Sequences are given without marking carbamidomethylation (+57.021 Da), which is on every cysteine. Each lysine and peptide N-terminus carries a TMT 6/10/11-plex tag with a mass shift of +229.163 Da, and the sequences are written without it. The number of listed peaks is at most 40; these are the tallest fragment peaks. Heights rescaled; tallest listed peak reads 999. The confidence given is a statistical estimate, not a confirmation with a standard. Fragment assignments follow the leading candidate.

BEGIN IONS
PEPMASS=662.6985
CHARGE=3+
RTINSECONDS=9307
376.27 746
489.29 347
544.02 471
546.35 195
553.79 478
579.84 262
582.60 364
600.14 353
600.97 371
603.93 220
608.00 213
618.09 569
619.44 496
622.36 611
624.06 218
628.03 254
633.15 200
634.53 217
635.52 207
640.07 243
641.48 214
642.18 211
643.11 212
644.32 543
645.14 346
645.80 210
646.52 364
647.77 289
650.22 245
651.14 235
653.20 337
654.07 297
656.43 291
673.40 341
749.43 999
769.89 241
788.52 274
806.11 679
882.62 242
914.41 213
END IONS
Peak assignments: 376.27 -> y1 +K | 489.29 -> y2 +L | 749.43 -> y4 +ME | 553.79 -> b9++ | 806.11 -> b13++ | 619.44 -> b10++ or b5
Ranked matches: {"GSTSGFLNIMMELK": 0.90}
Modified residues: only the fixed ones | Chemical formula: C82[13C]8H150N18[15N]2O25S2 | Calculated monoisotopic mass: 1985.0732 Da | Matched intensity: 27% | Backbone bonds with an ion: 4 of 13 | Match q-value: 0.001

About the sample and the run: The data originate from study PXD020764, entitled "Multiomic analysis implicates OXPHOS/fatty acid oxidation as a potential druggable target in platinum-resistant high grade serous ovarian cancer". This sample is of Homo sapiens origin. Recorded for this sample: material: cells; health: high grade serous ovarian cancer; extract: acetyl-lysine peptide enrichment (acetylome); multiplexed conditions: cell line pairs (platinum-sensitive and resistant), carboplatin 8 h, 24 h or vehicle, plus bridge channel. The digest was prepared with trypsin. Peptides were fragmented with CID and the spectra were recorded on Orbitrap Fusion. Fragments were measured at unit resolution, so match them within 0.5 m/z.